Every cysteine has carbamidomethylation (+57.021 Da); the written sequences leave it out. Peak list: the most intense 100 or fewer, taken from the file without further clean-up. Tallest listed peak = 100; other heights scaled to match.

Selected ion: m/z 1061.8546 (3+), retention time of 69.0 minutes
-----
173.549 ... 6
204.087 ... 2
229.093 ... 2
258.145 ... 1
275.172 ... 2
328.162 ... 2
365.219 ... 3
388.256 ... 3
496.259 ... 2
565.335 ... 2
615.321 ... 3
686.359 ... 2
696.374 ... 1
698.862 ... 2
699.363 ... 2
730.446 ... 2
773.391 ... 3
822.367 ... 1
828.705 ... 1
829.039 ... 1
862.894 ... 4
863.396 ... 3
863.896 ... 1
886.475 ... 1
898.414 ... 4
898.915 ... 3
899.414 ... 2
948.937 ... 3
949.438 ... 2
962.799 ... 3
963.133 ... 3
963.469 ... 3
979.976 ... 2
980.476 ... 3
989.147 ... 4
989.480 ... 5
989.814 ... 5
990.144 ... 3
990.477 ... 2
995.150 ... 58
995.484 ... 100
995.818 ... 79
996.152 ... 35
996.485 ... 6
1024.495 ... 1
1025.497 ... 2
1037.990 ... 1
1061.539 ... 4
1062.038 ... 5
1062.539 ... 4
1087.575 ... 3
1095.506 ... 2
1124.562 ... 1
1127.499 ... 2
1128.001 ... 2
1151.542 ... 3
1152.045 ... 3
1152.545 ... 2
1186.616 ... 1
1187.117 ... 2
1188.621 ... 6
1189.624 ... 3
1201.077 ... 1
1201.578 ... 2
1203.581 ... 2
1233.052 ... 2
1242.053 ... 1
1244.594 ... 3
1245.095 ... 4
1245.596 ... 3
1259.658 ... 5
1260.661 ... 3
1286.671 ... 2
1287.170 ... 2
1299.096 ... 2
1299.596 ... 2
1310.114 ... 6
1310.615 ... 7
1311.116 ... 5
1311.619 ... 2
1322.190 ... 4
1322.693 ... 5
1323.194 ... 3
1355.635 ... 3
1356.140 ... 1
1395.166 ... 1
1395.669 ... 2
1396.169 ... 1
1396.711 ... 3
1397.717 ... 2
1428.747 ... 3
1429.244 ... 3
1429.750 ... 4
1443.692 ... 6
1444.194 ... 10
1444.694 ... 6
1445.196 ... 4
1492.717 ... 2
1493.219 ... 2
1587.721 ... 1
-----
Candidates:
#1 LSPPGIMSVLDDVCATMHATGGGADQTLLQK - 99%
Modified residues: only the fixed ones
Formula: C134H223N37O46S3
Cleavages seen: 15 of 30
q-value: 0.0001
Protein match: Unconventional myosin-If (Myo1f, P70248)
Residues: 452-482
Protein's organism: Mus musculus
Residues whose order the peaks leave open: L1-S2, G5-I6, L10-D12, V13-M17, G21-D25, Q26-L28, Q30-K31
Matched peaks: 275.17 [y2] | 388.26 [y3] | 730.45 [y6] | 1087.58 [y11] | 1188.62 [y12] | 1259.66 [y13] | 1396.71 [y14] | 698.86 [y14^2+] | 979.98 [y19^2+] | 1151.54 [y22^2+] | 1201.08 [y23^2+] | 1244.59 [y24^2+] | 1310.11 [y25^2+] | 1395.17 [y27^2+] | 1443.69 [y28^2+] | 962.80 [y28^3+] | 995.15 [y29^3+] | 565.34 [b6] | 696.37 [b7] | 258.15 [y2-NH3] | 365.22 [int. PPGI] | 496.26 [int. PPGIM] | 699.36 [y14^2+ iso1] | 963.13 [y28^3+ iso1] | 963.47 [y28^3+ iso2] | 980.48 [y19^2+ iso1] | 995.48 [y29^3+ iso1] | 995.82 [y29^3+ iso2] | 996.15 [y29^3+ iso3] | 1152.05 [y22^2+ iso1] | 1152.55 [y22^2+ iso2] | 1189.62 [y12 iso1] | 1201.58 [y23^2+ iso1] | 1245.10 [y24^2+ iso1] | 1245.60 [y24^2+ iso2] | 1260.66 [y13 iso1] | 1310.62 [y25^2+ iso1] | 1311.12 [y25^2+ iso2] | 1311.62 [y25^2+ iso3] | 1395.67 [y27^2+ iso1] | 1396.17 [y27^2+ iso2] | 1397.72 [y14 iso1] | 1444.19 [y28^2+ iso1] | 1444.69 [y28^2+ iso2] | 1445.20 [y28^2+ iso3]

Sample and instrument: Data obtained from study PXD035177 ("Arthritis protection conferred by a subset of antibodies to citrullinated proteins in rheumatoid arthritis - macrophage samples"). The sample under study is from Mus musculus. Experimental condition: material: macrophage protein extract; treatment: LPS stimulation overnight; dose: 500 ng/ml LPS; extract: immunoprecipitation with biotinylated monoclonal antibody. The enzyme used for digestion was trypsin. Setup: Orbitrap Fusion Lumos, HCD.